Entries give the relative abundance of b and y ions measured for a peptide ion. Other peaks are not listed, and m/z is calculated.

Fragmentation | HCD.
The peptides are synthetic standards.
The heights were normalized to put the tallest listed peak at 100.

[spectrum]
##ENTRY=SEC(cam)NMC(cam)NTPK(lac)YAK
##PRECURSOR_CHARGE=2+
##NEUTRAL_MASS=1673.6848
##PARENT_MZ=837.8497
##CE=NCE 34
| mass | rel. int. | Annotation |
| ---: | ---: | ---: |
| 147.113 | 20 | y1 |
| 217.082 | 20 | b2 |
| 218.150 | 23 | y2 |
| 381.213 | 35 | y3 |
| 581.329 | 9 | y4 |
| 678.382 | 100 | y5 |
| 779.430 | 26 | y6 |
| 893.473 | 23 | y7 |

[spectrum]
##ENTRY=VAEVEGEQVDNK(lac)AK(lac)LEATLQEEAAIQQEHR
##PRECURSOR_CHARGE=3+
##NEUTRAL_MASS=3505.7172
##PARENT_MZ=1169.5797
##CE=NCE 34
| mass | rel. int. | Annotation |
| ---: | ---: | ---: |
| 171.113 | 62 | b2 |
| 175.119 | 73 | y1 |
| 300.155 | 100 | b3 |
| 312.178 | 23 | y2 |
| 399.224 | 18 | b4 |
| 569.279 | 18 | y4 |
| 697.338 | 40 | y5 |
| 810.422 | 32 | y6 |
| 881.459 | 37 | y7 |
| 952.496 | 45 | y8 |
| 1081.538 | 39 | y9 |
| 1170.527 | 48 | b11 |
| 1210.581 | 56 | y10 |
| 1226.127 | 18 | y20++ |
| 1338.640 | 53 | y11 |
| 1451.724 | 27 | y12 |
| 1552.771 | 37 | y13 |
| 1623.808 | 34 | y14 |
| 1865.935 | 29 | y16 |

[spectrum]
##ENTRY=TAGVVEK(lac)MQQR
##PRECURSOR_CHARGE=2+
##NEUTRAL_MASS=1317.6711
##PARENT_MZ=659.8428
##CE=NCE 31
| mass | rel. int. | Annotation |
| ---: | ---: | ---: |
| 173.092 | 40 | b2 |
| 175.119 | 18 | y1 |
| 230.114 | 88 | b3 |
| 303.178 | 11 | y2 |
| 329.182 | 30 | b4 |
| 381.700 | 4 | y5++ |
| 428.250 | 5 | b5 |
| 431.236 | 16 | y3 |
| 446.221 | 1 | y6++ |
| 495.755 | 8 | y7++ |
| 545.290 | 1 | y8++ |
| 557.293 | 2 | b6 |
| 562.277 | 36 | y4 |
| 609.319 | 1 | y10++ |
| 757.409 | 2 | b7 |
| 762.393 | 45 | y5 |
| 888.450 | 1 | b8 |
| 891.435 | 80 | y6 |
| 990.504 | 100 | y7 |
| 1016.508 | 1 | b9 |
| 1089.572 | 12 | y8 |
| 1146.594 | 35 | y9 |

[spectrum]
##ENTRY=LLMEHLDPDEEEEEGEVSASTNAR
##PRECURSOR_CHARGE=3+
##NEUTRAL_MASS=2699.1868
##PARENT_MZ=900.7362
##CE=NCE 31
| mass | rel. int. | Annotation |
| ---: | ---: | ---: |
| 175.119 | 59 | y1 |
| 227.175 | 10 | b2 |
| 461.247 | 24 | y4 |
| 496.244 | 2 | y10++ |
| 548.279 | 32 | y5 |
| 597.279 | 16 | b10++ |
| 619.316 | 14 | y6 |
| 661.800 | 20 | b11++ |
| 706.348 | 100 | y7 |
| 726.322 | 25 | b12++ |
| 805.416 | 67 | y8 |
| 852.428 | 65 | b7 |
| 934.459 | 9 | y9 |
| 991.480 | 51 | y10 |
| 1064.508 | 6 | b9 |
| 1193.551 | 19 | b10 |
| 1249.566 | 17 | y12 |
| 1322.593 | 27 | b11 |
| 1451.636 | 13 | b12 |
| 1580.678 | 12 | b13 |
| 1709.721 | 2 | b14 |
| 1766.743 | 7 | b15 |

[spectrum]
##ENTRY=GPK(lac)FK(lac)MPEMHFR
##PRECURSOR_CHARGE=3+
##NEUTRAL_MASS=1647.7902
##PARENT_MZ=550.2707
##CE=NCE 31
| mass | rel. int. | Annotation |
| ---: | ---: | ---: |
| 155.081 | 27 | b2 |
| 175.119 | 54 | y1 |
| 230.127 | 18 | y3++ |
| 295.647 | 10 | y4++ |
| 322.187 | 17 | y2 |
| 351.695 | 3 | b5++ |
| 355.198 | 64 | b3 |
| 408.695 | 35 | y6++ |
| 417.215 | 5 | b6++ |
| 459.246 | 17 | y3 |
| 474.215 | 4 | y7++ |
| 502.266 | 34 | b4 |
| 574.273 | 7 | y8++ |
| 590.287 | 38 | y4 |
| 595.783 | 1 | b9++ |
| 647.807 | 4 | y9++ |
| 702.382 | 15 | b5 |
| 719.329 | 20 | y5 |
| 747.865 | 6 | y10++ |
| 796.392 | 1 | y11++ |
| 816.382 | 100 | y6 |
| 833.423 | 6 | b6 |
| 947.423 | 20 | y7 |
| 1059.518 | 2 | b8 |
| 1147.539 | 1 | y8 |
| 1294.607 | 1 | y9 |

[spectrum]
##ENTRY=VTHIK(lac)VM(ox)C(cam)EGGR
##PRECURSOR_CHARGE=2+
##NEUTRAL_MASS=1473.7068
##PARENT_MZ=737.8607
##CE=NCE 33
| mass | rel. int. | Annotation |
| ---: | ---: | ---: |
| 175.119 | 9 | y1 |
| 201.123 | 2 | b2 |
| 232.140 | 3 | y2 |
| 289.162 | 17 | y3 |
| 338.182 | 100 | b3 |
| 418.204 | 4 | y4 |
| 451.266 | 36 | b4 |
| 651.382 | 31 | b5 |
| 750.451 | 12 | b6 |
| 897.486 | 3 | b7 |

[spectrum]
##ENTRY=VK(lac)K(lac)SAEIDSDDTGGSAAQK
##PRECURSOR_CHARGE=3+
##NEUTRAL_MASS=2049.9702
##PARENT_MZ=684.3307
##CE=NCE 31
| mass | rel. int. | Annotation |
| ---: | ---: | ---: |
| 147.113 | 25 | y1 |
| 275.171 | 20 | y2 |
| 294.174 | 4 | b4++ |
| 300.192 | 21 | b2 |
| 309.664 | 2 | y7++ |
| 329.692 | 7 | b5++ |
| 346.208 | 19 | y3 |
| 394.213 | 10 | b6++ |
| 417.246 | 8 | y4 |
| 417.701 | 7 | y9++ |
| 475.215 | 1 | y10++ |
| 500.308 | 44 | b3 |
| 504.278 | 3 | y5 |
| 551.785 | 7 | b9++ |
| 561.299 | 16 | y6 |
| 618.321 | 74 | y7 |
| 658.377 | 12 | b5 |
| 666.812 | 24 | b11++ |
| 717.336 | 3 | b12++ |
| 719.368 | 43 | y8 |
| 787.420 | 26 | b6 |
| 817.873 | 2 | b15++ |
| 834.395 | 100 | y9 |
| 876.400 | 5 | y17++ |
| 900.504 | 11 | b7 |
| 949.422 | 20 | y10 |
| 1015.531 | 2 | b8 |
| 1036.454 | 11 | y11 |
| 1151.481 | 14 | y12 |
| 1264.565 | 1 | y13 |

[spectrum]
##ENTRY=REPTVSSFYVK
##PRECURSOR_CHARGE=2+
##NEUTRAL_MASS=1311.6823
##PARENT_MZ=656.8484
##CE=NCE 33
| mass | rel. int. | Annotation |
| ---: | ---: | ---: |
| 147.113 | 71 | y1 |
| 246.181 | 36 | y2 |
| 286.151 | 11 | b2 |
| 292.164 | 6 | b5++ |
| 335.680 | 2 | b6++ |
| 379.196 | 2 | b7++ |
| 409.245 | 15 | y3 |
| 484.251 | 6 | b4 |
| 514.277 | 2 | y9++ |
| 534.261 | 2 | b9++ |
| 556.313 | 6 | y4 |
| 583.320 | 8 | b5 |
| 643.345 | 3 | y5 |
| 670.352 | 6 | b6 |
| 730.377 | 3 | y6 |
| 757.384 | 41 | b7 |
| 829.445 | 2 | y7 |
| 904.452 | 100 | b8 |
| 1027.546 | 8 | y9 |
| 1067.516 | 92 | b9 |
| 1156.589 | 2 | y10 |
| 1166.584 | 32 | b10 |

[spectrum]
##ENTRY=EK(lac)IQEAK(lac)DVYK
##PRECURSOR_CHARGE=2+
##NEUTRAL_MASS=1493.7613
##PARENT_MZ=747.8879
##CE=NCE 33
| mass | rel. int. | Annotation |
| ---: | ---: | ---: |
| 147.113 | 32 | y1 |
| 310.176 | 62 | y2 |
| 330.166 | 100 | b2 |
| 409.245 | 20 | y3 |
| 443.250 | 17 | b3 |
| 486.256 | 7 | b7++ |
| 524.271 | 46 | y4 |
| 700.351 | 4 | b5 |
| 724.388 | 40 | y5 |
| 795.425 | 64 | y6 |
| 924.467 | 76 | y7 |
| 1052.526 | 89 | y8 |
| 1165.610 | 98 | y9 |
| 1365.726 | 4 | y10 |